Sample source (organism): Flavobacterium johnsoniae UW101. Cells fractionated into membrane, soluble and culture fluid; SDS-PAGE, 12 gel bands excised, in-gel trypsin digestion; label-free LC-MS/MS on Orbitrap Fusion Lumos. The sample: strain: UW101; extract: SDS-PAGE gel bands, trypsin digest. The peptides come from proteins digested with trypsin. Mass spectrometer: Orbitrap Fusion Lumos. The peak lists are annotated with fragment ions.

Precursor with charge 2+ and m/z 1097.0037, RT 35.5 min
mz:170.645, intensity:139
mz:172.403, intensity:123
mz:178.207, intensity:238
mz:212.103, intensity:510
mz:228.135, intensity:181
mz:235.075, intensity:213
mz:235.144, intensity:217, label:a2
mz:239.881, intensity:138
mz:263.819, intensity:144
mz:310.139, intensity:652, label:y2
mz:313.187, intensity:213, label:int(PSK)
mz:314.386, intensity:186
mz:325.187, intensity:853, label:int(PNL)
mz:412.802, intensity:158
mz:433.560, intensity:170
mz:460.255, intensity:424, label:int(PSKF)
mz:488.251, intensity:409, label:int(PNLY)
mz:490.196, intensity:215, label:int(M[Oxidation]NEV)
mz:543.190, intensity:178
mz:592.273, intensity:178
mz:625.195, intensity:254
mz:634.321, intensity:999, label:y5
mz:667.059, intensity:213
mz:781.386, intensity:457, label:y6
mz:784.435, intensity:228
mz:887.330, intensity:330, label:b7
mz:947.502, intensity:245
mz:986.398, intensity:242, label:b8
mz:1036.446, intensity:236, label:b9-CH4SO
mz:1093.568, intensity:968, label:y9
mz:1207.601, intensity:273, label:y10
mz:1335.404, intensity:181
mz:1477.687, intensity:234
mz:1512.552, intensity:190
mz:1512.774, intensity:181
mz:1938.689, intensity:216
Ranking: {"VYSM[Oxidation]M[Oxidation]NEVNPSKFPNLYQ": "90%"}
Calculated monoisotopic mass: 2191.9918 Da | Matched intensity: 59% | Protein: 3-methyl-2-oxobutanoate dehydrogenase (2-methylpropanoyl-transferring) (Fjoh_4512, A5FBA2) | Residues: 787-804 | Organism: Flavobacterium johnsoniae | Order not fixed by the main ion series: V1-E7, P10-K12, P14-L16, Y17-Q18